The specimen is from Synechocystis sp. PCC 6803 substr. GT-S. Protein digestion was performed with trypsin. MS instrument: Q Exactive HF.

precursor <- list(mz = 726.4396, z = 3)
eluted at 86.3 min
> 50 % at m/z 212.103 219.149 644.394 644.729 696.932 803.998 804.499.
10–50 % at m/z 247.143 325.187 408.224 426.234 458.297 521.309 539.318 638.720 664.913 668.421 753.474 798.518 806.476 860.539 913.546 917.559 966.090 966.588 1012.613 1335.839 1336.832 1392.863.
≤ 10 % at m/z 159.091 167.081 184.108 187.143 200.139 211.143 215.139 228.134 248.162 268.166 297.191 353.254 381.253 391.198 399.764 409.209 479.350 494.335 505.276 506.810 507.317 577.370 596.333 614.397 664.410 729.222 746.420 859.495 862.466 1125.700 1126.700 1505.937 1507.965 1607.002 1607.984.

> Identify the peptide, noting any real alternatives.
FVPNITIGPLIVDAIRPLTK (confidence 0.99)

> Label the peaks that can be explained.
184.108,PN-CO internal
187.143,IT-CO internal
200.139,NI-CO internal
211.143,PL internal
212.103,PN internal
215.139,IT internal
219.149,a2
228.134,NI internal
247.143,b2
248.162,y2
268.166,IGP internal
325.187,PNI internal
399.764,y7 2+
426.234,PNIT internal
458.297,y4
506.810,y9 2+
539.318,PNITI internal
614.397,y5
644.394,y18 3+
644.729,y18 3+ isotope
668.421,y12 2+
696.932,y13 2+
753.474,y14 2+
798.518,y7
803.998,y15 2+
804.499,y15 2+ isotope
860.539,y16 2+
913.546,y8
917.559,y17 2+
966.090,y18 2+
966.588,y18 2+ isotope
1012.613,y9
1125.700,y10
1126.700,y10 isotope
1335.839,y12
1336.832,y12 isotope
1392.863,y13
1505.937,y14
1607.002,y15